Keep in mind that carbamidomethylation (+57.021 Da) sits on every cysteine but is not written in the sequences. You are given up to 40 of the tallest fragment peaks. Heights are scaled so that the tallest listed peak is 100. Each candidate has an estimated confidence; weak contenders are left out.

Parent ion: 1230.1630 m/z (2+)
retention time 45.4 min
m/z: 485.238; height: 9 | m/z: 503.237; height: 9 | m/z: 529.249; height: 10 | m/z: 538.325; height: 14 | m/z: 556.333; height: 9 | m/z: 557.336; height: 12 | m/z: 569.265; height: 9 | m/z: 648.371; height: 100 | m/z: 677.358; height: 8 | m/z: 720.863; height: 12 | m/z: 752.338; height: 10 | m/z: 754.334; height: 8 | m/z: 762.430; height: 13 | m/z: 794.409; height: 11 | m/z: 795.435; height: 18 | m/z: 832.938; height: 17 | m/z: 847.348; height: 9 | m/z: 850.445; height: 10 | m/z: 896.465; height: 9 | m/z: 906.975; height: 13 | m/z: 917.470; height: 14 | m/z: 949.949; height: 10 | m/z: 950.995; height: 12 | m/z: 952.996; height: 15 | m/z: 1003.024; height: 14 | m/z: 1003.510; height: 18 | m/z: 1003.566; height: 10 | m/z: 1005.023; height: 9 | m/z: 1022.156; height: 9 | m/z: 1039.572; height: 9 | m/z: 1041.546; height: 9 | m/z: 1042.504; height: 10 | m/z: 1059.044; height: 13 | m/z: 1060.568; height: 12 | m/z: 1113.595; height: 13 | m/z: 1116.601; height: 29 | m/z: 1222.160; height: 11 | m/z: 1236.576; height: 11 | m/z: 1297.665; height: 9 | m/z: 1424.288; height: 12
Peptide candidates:
  IDLITPNYHEIEILFPGFISK | strong, 90%
Monoisotopic mass: 2458.3148 Da
Share of listed intensity explained: 30%
Backbone bonds with an ion: 5 of 20
Measured neutral mass: 2458.311 Da
Stretches of unproven order: I1-I4, P6-L14, P16-I19, S20-K21
Fragment annotation: 538.325 b5-H2O, 556.333 b5, 648.371 y6, 795.435 y7, 1003.024 y17++, 1113.595 b19++

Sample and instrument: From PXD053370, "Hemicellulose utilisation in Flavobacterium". Sample origin: Flavobacterium sp. F52. The sample: strain: DSM2064 (UW101); material: whole cells; medium: minimal A medium with glucose. The proteins had been digested by trypsin. Acquired on Orbitrap Fusion.